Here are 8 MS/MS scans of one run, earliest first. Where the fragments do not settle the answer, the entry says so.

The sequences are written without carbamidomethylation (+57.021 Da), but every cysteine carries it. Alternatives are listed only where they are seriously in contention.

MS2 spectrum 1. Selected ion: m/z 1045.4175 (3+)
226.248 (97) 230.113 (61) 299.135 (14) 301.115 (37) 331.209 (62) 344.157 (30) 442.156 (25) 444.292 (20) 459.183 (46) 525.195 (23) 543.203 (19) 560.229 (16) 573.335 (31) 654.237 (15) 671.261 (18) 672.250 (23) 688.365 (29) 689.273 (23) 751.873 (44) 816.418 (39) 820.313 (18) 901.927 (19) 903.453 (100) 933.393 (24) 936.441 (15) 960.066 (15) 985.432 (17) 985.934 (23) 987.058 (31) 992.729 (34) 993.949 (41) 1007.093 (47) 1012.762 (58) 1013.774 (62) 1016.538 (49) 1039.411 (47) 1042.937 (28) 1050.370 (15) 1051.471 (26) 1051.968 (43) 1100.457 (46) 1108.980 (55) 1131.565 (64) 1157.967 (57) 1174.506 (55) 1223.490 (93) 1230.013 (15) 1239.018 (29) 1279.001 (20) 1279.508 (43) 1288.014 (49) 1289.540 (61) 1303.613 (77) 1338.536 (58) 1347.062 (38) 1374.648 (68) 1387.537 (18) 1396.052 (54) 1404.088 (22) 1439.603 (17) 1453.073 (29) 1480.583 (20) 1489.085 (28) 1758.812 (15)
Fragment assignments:
331.209 y3
444.292 y4
573.335 y5
688.365 y6
816.418 y7
903.453 y8
1016.538 y9
1131.565 y10
1303.613 y12
1374.648 y13
751.873 y14^2
901.927 y17^2
985.432 y18^2
1042.937 y19^2
1100.457 y20^2
1157.967 y21^2
1223.490 y22^2
1288.014 y23^2
1338.536 y24^2
1396.052 y25^2
1453.073 y26^2
992.729 y27^3
230.113 b3
344.157 b4
459.183 b5
560.229 b6
689.273 b7
820.313 b8
1050.370 b10
1480.583 b28^2
936.441 y18-98^2
993.949 y19-98^2
1051.471 y20-98^2
1108.980 y21-98^2
1174.506 y22-98^2
1239.018 y23-98^2
1279.001 y23-18^2
1279.508 y23-17^2
1289.540 y24-98^2
1347.062 y25-98^2
1387.537 y25-17^2
1404.088 y26-98^2
1439.603 y27-98^2
442.156 b5-17
543.203 b6-17
671.261 b7-18
672.250 b7-17
1012.762 parent-98^3
1039.411 parent-18^3
301.115 AND internal
985.934 y18^2+i
1051.968 y20-98^2+i
Possible peptides:
* SAANDTEMDDDS[Phospho]GNEKAGDDLSQDEIGVR (99%)
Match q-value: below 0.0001
Order not fixed by the main ion series: S1-A2, G13-E15, G18-D19, G27-V28

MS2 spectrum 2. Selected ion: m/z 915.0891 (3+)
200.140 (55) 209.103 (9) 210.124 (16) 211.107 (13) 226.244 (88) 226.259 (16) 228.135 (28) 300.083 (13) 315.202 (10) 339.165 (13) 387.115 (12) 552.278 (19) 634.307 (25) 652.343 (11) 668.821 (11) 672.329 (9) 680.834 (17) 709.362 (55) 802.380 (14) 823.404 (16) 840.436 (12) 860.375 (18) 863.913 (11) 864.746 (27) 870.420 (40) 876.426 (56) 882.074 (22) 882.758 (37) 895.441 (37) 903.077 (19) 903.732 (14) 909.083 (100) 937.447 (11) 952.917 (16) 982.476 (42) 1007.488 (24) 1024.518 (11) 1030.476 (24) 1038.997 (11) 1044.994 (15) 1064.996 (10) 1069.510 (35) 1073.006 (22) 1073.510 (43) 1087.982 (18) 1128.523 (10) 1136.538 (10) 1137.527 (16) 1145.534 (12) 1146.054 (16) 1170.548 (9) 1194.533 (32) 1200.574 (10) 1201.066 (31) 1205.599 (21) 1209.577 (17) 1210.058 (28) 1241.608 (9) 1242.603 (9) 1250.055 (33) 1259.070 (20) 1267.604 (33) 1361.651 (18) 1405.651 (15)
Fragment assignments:
652.343 y5
709.362 y6
895.441 y7
982.476 y8
1069.510 y9
1170.548 y10
1267.604 y11
634.307 y11^2
860.375 y15^2
1030.476 y18^2
1087.982 y19^2
1137.527 y20^2
1194.533 y21^2
228.135 b2
840.436 b7
1024.518 b9
668.821 y12-98^2
1038.997 y19-98^2
1128.523 y20-18^2
1145.534 y21-98^2
1209.577 y22-98^2
1250.055 y22-17^2
210.124 b2-18
211.107 b2-17
339.165 b3-17
552.278 b5-17
823.404 b7-17
1007.488 b9-17
1205.599 b11-17
200.140 a2
909.083 parent-18^3
Possible peptides:
* QVQNVDRPSPTSS[Phospho]PTSSWGYNSLR (90%)
* QVQNVDRPSPTS[Phospho]SPTSSWGYNSLR (10%)
The fragments leave the site open.
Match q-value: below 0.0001
Order not fixed by the main ion series: Q1-V2, P8-S9, P10-S13, Y20-R24

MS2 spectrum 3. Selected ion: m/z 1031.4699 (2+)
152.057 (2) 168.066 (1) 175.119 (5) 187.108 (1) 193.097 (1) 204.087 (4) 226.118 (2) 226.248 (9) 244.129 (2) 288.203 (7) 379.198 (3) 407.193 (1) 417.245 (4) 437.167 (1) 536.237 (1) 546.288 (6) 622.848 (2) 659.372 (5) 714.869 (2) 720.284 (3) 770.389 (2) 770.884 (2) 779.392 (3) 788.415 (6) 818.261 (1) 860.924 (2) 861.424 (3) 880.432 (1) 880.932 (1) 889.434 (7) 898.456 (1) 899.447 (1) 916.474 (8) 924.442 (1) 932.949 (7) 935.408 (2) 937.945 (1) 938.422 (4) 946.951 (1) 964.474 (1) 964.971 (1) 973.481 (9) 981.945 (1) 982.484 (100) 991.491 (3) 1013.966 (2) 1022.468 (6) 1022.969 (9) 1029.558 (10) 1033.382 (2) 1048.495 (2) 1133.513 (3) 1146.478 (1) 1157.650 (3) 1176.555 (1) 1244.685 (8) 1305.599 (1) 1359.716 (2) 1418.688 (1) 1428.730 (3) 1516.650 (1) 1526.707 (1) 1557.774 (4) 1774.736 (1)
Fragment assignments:
175.119 y1
288.203 y2
417.245 y3
546.288 y4
659.372 y5
788.415 y6
916.474 y7
1029.558 y8
1157.650 y9
1244.685 y10
622.848 y10^2
1359.716 y11
1526.707 y12
938.422 y15^2
981.945 y16^2
187.108 b2
244.129 b3
407.193 b4
536.237 b5
818.261 b7
1033.382 b9
1146.478 b10
1516.650 b13
1774.736 b15
898.456 y7-18
899.447 y7-17
1428.730 y12-98
714.869 y12-98^2
1557.774 y13-98
779.392 y13-98^2
860.924 y14-98^2
889.434 y15-98^2
932.949 y16-98^2
226.118 b3-18
720.284 b7-98
935.408 b9-98
1048.495 b10-98
1176.555 b11-98
1305.599 b12-98
1418.688 b13-98
379.198 a4
982.484 parent-98^2
1022.468 parent-18^2
437.167 SGYE internal
861.424 y14-98^2+i
1022.969 parent-18^2+i
Possible peptides:
* VSGYES[Phospho]DSKLQEIEELR (99%)
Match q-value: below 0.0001
Order not fixed by the main ion series: none

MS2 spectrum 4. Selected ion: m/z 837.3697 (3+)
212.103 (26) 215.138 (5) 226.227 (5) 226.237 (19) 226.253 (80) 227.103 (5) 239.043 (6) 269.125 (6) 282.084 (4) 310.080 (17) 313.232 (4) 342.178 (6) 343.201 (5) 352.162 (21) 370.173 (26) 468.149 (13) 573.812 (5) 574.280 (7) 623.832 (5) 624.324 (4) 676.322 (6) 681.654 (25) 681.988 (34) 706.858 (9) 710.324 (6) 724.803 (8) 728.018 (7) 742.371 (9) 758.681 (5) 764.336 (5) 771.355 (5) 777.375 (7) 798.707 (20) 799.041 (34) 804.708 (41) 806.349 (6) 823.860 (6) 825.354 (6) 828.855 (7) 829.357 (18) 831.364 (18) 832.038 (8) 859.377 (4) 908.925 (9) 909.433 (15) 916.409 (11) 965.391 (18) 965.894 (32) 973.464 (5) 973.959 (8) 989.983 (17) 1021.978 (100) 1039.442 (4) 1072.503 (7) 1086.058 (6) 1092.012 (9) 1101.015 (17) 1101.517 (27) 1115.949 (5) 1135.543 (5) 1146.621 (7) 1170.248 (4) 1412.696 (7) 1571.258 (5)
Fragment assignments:
574.280 y5
352.162 y6^2
1412.696 y12
706.858 y12^2
742.371 y13^2
908.925 y15^2
973.464 y16^2
1021.978 y17^2
1072.503 y18^2
1101.015 y19^2
239.043 b2
310.080 b3
468.149 b5
989.983 y17-64^2
1092.012 y19-18^2
212.103 b3-98
269.125 b4-98
370.173 b5-98
282.084 a3
804.708 parent-98^3
831.364 parent-18^3
227.103 PE internal
909.433 y15^2+i
973.959 y16^2+i
1101.517 y19^2+i
Possible peptides:
* S[Phospho]AAGTPEWM[Oxidation]APEVLRDEPSNEK (90%)
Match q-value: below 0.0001
Order not fixed by the main ion series: S1-A2, W8-M9, P11-D16, P18-K22

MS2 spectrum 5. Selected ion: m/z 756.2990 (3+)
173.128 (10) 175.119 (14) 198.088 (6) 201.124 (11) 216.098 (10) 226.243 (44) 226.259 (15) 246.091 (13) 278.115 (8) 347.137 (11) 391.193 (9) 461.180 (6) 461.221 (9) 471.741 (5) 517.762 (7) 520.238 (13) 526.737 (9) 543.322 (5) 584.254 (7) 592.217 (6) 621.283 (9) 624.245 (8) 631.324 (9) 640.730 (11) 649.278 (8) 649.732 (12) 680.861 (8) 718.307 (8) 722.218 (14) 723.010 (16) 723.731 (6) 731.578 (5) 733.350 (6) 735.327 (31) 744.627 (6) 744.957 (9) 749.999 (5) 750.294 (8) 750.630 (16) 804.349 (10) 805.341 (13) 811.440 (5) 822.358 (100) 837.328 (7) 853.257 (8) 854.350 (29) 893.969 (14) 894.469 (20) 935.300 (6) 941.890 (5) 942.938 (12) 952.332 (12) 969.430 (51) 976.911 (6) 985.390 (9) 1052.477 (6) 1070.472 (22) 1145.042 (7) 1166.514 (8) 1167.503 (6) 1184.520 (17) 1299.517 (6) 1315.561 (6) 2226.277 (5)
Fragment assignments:
175.119 y1
391.193 y3
520.238 y4
621.283 y5
735.327 y6
822.358 y7
969.430 y8
1070.472 y9
1184.520 y10
1315.561 y11
278.115 b2
722.218 b5
853.257 b6
952.332 b7
718.307 y6-17
804.349 y7-18
805.341 y7-17
1052.477 y9-18
526.737 y9-18^2
1166.514 y10-18
1167.503 y10-17
584.254 y10-17^2
649.278 y11-18^2
347.137 b3-98
461.180 b4-98
624.245 b5-98
854.350 b7-98
935.300 b7-17
985.390 b8-98
750.294 parent-18^3
750.630 parent-17^3
198.088 NT-18 internal
216.098 NT internal
246.091 MN internal
Possible peptides:
* YNS[Phospho]NYMVMNTFSNTESER (99%)
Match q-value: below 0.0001
Order not fixed by the main ion series: Y1-N2, S3-Y5, S16-E17

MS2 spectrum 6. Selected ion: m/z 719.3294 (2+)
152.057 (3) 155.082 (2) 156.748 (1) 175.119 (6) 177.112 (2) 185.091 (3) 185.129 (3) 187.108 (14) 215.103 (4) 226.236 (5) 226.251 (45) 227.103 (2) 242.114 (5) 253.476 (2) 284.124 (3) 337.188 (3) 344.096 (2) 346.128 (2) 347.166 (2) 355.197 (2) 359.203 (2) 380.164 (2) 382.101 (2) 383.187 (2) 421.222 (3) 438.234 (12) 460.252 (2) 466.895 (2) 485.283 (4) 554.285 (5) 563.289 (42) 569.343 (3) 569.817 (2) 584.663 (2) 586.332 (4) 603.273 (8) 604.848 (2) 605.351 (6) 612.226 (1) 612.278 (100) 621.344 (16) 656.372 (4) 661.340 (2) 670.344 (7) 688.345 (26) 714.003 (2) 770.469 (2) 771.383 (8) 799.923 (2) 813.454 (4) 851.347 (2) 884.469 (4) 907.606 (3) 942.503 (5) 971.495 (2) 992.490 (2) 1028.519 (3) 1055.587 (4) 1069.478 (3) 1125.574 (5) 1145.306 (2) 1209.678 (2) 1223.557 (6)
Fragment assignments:
175.119 y1
347.166 y3
460.252 y4
688.345 y6
1069.478 y9
1223.557 y11
612.278 y11^2
215.103 b2
771.383 y7-98
851.347 y7-18
884.469 y8-98
971.495 y9-98
1028.519 y10-98
1125.574 y11-98
563.289 y11-98^2
603.273 y11-18^2
187.108 a2
670.344 parent-98^2
155.082 PG internal
242.114 PGS internal
355.197 PGSL internal
Possible peptides:
* DVPGSLT[Phospho]PMLGDR (98%)
Order not fixed by the main ion series: D1-V2, P3-G4, S5-T7, P8-M9, G11-D12

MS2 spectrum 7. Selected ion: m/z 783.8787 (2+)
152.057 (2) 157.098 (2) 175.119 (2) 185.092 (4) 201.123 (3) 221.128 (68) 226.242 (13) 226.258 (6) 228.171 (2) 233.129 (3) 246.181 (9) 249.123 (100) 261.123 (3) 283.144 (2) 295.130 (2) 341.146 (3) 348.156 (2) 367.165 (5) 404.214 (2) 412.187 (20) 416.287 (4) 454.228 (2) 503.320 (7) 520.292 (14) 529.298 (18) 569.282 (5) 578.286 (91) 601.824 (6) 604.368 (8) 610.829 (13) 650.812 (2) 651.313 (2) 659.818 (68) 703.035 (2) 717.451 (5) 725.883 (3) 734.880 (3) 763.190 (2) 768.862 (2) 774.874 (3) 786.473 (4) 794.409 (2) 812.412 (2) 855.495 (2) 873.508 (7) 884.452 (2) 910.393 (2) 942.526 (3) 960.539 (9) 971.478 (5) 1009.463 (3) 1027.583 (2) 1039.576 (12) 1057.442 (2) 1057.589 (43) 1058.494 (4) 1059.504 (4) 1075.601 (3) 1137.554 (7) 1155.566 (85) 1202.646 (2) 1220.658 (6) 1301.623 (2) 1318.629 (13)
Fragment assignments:
246.181 y2
416.287 y4
503.320 y5
604.368 y6
717.451 y7
884.452 y8
971.478 y9
1155.566 y11
578.286 y11^2
1318.629 y12
659.818 y12^2
249.123 b2
412.187 b3
228.171 y2-18
786.473 y8-98
873.508 y9-98
960.539 y10-98
1057.589 y11-98
1137.554 y11-18
529.298 y11-98^2
569.282 y11-18^2
1220.658 y12-98
610.829 y12-98^2
650.812 y12-18^2
221.128 a2
774.874 parent-18^2
157.098 PS-28 internal
185.092 PS internal
233.129 YP-28 internal
261.123 YP internal
348.156 YPS internal
651.313 y12-18^2+i
Possible peptides:
* TFYPSSS[Phospho]LTSGIVK (95%)
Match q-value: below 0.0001
Order not fixed by the main ion series: T1-F2, P4-S5, G11-I12, V13-K14

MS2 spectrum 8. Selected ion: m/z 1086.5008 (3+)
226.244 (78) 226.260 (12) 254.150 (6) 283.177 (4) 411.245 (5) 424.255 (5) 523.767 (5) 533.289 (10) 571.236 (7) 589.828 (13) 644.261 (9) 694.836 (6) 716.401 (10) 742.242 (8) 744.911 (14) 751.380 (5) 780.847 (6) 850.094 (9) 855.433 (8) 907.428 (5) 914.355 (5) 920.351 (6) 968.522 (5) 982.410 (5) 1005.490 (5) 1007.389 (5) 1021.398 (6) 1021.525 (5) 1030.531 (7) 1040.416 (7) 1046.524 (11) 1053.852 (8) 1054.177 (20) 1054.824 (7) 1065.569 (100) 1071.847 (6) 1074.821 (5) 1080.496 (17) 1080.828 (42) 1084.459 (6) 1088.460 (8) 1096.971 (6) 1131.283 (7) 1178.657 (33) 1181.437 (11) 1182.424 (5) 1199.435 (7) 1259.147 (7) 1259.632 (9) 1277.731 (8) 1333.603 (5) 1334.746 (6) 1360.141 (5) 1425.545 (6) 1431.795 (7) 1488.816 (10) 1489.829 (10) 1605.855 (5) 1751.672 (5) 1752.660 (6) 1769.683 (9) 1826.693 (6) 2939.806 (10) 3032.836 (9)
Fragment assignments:
411.245 y3
855.433 y7
968.522 y8
1065.569 y9
533.289 y9^2
1178.657 y10
589.828 y10^2
1277.731 y11
1334.746 y12
1431.795 y13
716.401 y13^2
1488.816 y14
744.911 y14^2
742.242 b6
1199.435 b10
1425.545 b12
1769.683 b16
1826.693 b17
1040.416 b20^2
1096.971 b21^2
1021.525 y20-17^2
1333.603 y25-17^2
644.261 b6-98
920.351 b8-18
1021.398 b9-18
1181.437 b10-18
1182.424 b10-17
1751.672 b16-18
1752.660 b16-17
1088.460 b21-17^2
1053.852 parent-98^3
1080.496 parent-18^3
1080.828 parent-17^3
254.150 PGV internal
571.236 PEASAD internal
1489.829 y14+i
Possible peptides:
* ESDRSS[Phospho]PVTCPEASADGPGVLPITIDDHVR (55%)
* ES[Phospho]DRSSPVTCPEASADGPGVLPITIDDHVR (20%)
* ESDRS[Phospho]SPVTCPEASADGPGVLPITIDDHVR (15%)
The fragments leave the site open.

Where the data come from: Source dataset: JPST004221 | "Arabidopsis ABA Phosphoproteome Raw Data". The sample was sourced from Arabidopsis thaliana. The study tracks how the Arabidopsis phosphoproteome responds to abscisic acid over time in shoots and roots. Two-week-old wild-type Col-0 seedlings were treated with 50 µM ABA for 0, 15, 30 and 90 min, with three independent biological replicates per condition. Sample conditions: strain: Col-0; genotype: wild type; material: root; treatment: abscisic acid (ABA); dose: 50 µM; time: 0 min; extract: phosphopeptide enrichment (HAMMOC). Enzyme used for proteolysis: trypsin. MS2 spectra: HCD, acquired on Q Exactive.